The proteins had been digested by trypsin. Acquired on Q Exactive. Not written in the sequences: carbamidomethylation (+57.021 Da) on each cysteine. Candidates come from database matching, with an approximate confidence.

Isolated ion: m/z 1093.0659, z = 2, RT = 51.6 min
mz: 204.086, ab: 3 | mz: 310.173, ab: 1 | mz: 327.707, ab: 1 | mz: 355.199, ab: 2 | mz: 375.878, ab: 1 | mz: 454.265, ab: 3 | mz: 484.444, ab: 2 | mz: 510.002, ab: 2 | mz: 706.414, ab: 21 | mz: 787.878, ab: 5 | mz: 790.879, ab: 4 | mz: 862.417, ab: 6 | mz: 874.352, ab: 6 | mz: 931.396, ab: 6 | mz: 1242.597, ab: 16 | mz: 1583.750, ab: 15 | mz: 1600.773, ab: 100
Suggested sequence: VVTATISGTLYDEEPLSVYK
Est. probability: 0.60
Observed mass: 2184.117 Da
Identified fragments: 310.173 = y2+; 454.265 = b5-H2O+; 706.414 = y6+; 1242.597 = y10+; 1583.750 = y14-NH3+; 1600.773 = y14+